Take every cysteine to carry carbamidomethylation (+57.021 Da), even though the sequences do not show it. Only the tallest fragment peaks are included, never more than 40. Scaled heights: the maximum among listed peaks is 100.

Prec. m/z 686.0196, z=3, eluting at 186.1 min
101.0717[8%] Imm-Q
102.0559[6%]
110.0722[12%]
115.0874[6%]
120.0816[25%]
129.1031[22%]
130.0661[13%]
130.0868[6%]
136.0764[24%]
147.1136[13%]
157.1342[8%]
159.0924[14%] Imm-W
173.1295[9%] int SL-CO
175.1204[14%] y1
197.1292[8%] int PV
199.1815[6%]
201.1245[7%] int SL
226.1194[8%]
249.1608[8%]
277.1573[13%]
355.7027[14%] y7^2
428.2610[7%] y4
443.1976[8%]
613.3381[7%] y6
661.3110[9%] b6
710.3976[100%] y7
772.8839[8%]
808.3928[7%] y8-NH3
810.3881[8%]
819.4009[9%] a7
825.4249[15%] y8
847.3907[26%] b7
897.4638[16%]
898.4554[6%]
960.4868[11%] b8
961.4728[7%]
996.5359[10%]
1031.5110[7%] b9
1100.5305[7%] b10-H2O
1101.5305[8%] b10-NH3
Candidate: RGLCSSWLASLDPGQGPVR, probability 99%
Modified residues: only the fixed ones
Formula: C88H142N28O27S
Calculated monoisotopic mass: 2055.0320 Da
Explained intensity: 55%
Cleavages seen: 9 of 18
Protein's organism: Homo sapiens
Neutral mass: 2055.037 Da

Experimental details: This sample is of Homo sapiens origin. Recorded for this sample: material: cell line; strain: OVCA433. Proteolytic enzyme: trypsin. Ion dissociation was performed by HCD.